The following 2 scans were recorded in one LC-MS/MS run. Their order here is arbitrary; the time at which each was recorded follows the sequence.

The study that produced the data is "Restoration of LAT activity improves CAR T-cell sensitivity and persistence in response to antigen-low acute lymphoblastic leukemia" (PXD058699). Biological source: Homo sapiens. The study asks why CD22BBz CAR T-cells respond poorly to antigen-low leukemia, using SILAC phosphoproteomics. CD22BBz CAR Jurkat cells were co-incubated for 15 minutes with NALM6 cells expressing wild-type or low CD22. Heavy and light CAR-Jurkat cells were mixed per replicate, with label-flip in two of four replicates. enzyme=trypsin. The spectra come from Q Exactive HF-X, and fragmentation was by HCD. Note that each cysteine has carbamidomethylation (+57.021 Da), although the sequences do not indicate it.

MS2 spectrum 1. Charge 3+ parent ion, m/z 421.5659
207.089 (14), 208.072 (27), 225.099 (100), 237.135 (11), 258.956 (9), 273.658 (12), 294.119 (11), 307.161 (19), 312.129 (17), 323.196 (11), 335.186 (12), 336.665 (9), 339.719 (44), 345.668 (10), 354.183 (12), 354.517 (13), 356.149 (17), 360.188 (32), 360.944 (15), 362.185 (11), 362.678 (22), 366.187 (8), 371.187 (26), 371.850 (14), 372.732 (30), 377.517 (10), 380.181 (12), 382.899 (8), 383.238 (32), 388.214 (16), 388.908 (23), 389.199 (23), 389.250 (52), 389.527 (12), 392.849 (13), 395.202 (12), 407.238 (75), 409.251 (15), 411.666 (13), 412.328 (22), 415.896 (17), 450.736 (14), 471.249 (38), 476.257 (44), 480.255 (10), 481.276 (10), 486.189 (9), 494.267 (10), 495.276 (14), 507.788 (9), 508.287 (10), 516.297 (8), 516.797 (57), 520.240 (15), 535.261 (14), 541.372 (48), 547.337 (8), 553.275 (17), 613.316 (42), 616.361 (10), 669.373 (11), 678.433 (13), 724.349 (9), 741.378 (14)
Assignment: K(+4.03)AS(+79.97)DVHEVR(+6.02)K(+4.03)
Reliability: 0.99
Annotation: y5(2+) (339.72); b4-98 (388.21); prec-98(3+) (388.91); y6(2+) (389.25); y3 (412.33); prec-17(3+) (415.90); y8-98(2+) (481.28); b4 (486.19); b9-98(2+) (507.79); b9-98(2+) isotope (508.29); y9-98(2+) (516.80); y4 (541.37); y5 (678.43)
Retention time: 19.8 min

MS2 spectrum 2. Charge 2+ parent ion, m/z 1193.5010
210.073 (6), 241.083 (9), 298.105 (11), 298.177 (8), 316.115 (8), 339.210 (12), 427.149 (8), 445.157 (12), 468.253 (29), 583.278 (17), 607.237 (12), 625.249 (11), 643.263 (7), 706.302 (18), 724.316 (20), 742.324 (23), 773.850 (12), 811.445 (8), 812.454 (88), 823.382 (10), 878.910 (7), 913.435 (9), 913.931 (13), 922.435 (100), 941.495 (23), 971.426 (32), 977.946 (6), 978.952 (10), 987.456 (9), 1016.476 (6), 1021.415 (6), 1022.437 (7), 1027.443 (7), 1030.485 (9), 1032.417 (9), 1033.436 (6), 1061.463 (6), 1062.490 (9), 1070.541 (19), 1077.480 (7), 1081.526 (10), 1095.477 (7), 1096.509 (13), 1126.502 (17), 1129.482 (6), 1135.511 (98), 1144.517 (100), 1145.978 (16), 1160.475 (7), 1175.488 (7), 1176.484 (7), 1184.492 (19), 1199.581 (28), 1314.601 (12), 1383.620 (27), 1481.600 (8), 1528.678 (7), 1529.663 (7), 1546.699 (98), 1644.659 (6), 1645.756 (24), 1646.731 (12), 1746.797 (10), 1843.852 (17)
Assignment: EGEEPTVYS(+79.97)DEEEPK(+4.03)DESAR(+6.02)
Reliability: 0.99
Annotation: b3-18 (298.11); internal-PTV (298.18); b3 (316.12); y3 (339.21); b4-18 (427.15); b4 (445.16); y4 (468.25); y5 (583.28); b6-18 (625.25); b6 (643.26); b7-18 (724.32); b7 (742.32); y13-98(2+) (773.85); y7 (812.45); y14-98(2+) (823.38); y16-98(2+) (922.44); y8 (941.50); y16(2+) (971.43); y17-17(2+) (1027.44); y9 (1070.54); prec-98(2+) (1144.52); prec-18(2+) (1184.49); y10 (1199.58); y11 (1314.60); y12-98 (1383.62); y12 (1481.60); y13-98 (1546.70); y13 (1644.66); y14-98 (1645.76); y15-98 (1746.80); y16-98 (1843.85)
Retention time: 46.0 min